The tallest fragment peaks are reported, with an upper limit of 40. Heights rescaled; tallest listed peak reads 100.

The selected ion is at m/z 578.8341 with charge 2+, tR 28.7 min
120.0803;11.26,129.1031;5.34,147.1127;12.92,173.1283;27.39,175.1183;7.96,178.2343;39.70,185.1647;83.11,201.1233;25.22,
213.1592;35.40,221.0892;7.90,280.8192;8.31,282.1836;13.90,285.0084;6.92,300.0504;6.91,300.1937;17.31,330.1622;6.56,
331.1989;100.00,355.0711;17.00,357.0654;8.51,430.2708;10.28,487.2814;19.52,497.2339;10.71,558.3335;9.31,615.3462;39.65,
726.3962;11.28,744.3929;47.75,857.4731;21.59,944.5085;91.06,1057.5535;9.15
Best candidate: VLSLEGAGVPSK
How sure: 0.99
Next best: -
Mass error: +3.2 ppm
Intensity explained: 79%
Order not fixed by the main ion series: V1-L2, P10-S11
Peak annotations: y1-H2O+ 129.10, y1+ 147.11, int(LS-CO) 173.13, a2+ 185.16, int(LS) 201.12, b2+ 213.16, b3-H2O+ 282.18, b3+ 300.19, y3+ 331.20, y4+ 430.27, y5+ 487.28, y6+ 558.33, y7+ 615.35, y8+ 744.39, y9+ 857.47, y10+ 944.51

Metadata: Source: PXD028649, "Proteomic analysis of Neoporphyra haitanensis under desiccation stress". The specimen is from Pyropia haitanensis. Experimental condition: material: thalli; treatment: hydrated (control). Enzyme used for proteolysis: trypsin. How were the spectra acquired? On Orbitrap Fusion Lumos, using HCD.